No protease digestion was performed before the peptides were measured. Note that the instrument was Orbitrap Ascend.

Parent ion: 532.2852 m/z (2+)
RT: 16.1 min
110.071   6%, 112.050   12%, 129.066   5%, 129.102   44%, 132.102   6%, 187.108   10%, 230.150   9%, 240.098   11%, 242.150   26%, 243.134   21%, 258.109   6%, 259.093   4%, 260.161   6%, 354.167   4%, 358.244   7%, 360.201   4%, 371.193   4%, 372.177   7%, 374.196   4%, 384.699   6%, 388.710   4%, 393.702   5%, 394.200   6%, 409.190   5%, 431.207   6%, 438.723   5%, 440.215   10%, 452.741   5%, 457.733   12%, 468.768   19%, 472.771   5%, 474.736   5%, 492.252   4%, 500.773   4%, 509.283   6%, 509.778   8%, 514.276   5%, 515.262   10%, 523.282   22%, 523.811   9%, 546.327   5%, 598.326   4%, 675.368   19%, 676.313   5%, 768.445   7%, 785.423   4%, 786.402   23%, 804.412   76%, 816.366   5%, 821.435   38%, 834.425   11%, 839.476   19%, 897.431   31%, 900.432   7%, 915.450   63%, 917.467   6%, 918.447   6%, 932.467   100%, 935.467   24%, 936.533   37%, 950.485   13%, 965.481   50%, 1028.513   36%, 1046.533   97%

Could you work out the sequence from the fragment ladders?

The precursor ion (m/z 532.2852, charge 2+) has a neutral mass of 1062.556 Da.

Stepping through the y ions from the C-terminus, beginning from water plus a proton (19.018):
y1 132.102: +113.084 = L/I
y2 260.161: +128.059 = Q
y 834.425: +574.264 = a gap, left open
y 935.467: +101.042 = T
What remains between the final y ion and the whole peptide (MH+)? 128.10 = K

Here is the b series, read from the N-terminus and starting from a proton (1.007):
b2 230.150: +229.143 = possibly K + T
b3 358.244: +128.094 = K
b5 546.327: +188.083 = possibly S + T
b6 675.368: +129.041 = E
b7 804.412: +129.044 = E
b8 932.467: +128.055 = Q
Last b ion to MH+ minus water: 113.09 = L/I

That gives KTK[gap 188.083]EEQL; these steps do not settle the rest. Any L could be I.

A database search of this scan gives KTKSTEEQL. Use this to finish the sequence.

188.083: ST, 188.080 by calculation
Calculated mass 1062.556 Da; observed 1062.556 Da.

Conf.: high
Marked peaks: {"y1": 132.10, "b2": 230.15, "internal-EQ-H2O": 240.10, "y2-H2O": 242.15, "y2-NH3": 243.13, "internal-EQ": 258.11, "internal-EE": 259.09, "y2": 260.16, "b3": 358.24, "y3-H2O": 371.19, "y3-NH3": 372.18, "b7-H2O++": 393.70, "b7-NH3++": 394.20, "b8-H2O++": 457.73, "prec-H2O++": 523.28, "b5": 546.33, "b6": 675.37, "b7-H2O": 786.40, "b7": 804.41, "y7": 834.43, "b8-NH3": 915.45, "y8-H2O": 917.47, "y8-NH3": 918.45, "b8": 932.47, "y8": 935.47}